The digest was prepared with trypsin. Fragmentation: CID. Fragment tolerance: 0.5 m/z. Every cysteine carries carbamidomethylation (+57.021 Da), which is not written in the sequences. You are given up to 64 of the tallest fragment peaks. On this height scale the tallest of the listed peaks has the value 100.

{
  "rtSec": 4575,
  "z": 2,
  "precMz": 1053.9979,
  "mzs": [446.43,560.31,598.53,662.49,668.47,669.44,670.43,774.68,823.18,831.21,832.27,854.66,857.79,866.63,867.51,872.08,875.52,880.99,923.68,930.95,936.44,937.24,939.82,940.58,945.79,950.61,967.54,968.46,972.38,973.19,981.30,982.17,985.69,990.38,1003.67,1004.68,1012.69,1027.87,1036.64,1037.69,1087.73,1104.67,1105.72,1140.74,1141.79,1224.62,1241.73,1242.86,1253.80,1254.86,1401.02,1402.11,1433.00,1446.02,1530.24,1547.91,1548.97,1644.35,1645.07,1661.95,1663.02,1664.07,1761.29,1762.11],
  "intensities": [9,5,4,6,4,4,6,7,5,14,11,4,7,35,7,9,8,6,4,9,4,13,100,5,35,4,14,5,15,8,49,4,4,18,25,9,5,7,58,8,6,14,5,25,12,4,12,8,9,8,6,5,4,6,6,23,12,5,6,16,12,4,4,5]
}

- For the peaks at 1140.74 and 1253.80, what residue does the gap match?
  The interval measures 113.06 and matches leucine or isoleucine (L/I), residue mass 113.08.

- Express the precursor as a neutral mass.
  2105.981 Da, found by subtracting 1.00728 from the m/z and multiplying the difference by 2.

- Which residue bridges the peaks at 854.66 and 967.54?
  The spacing comes out at 112.88. That corresponds to leucine or isoleucine (L/I), residue mass 113.08.

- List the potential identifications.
  NDSKDFFLHHGFTDVEAK 0.99

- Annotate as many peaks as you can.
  {"446.43": "y4", "560.31": "b5", "662.49": "y6", "774.68": "y13²⁺", "854.66": "b7", "866.63": "y8", "867.51": "y8+i", "872.08": "b15-H2O²⁺", "939.82": "y16²⁺", "945.79": "b16²⁺", "950.61": "b8-NH3", "967.54": "b8", "968.46": "b8+i", "981.30": "b17²⁺", "985.69": "y9-H2O", "1003.67": "y9", "1004.68": "y9+i", "1087.73": "b9-NH3", "1104.67": "b9", "1105.72": "b9+i", "1140.74": "y10", "1141.79": "y10+i", "1224.62": "b10-NH3", "1241.73": "b10", "1242.86": "b10+i", "1253.80": "y11", "1254.86": "y11+i", "1547.91": "y13", "1548.97": "y13+i", "1661.95": "b14"}

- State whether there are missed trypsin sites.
  Total missed: 1 (after K4).

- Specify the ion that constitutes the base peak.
  m/z 939.82 corresponds to y16²⁺, i.e. the last 16 residues (SKDFFLHHGFTDVEAK), charge 2+.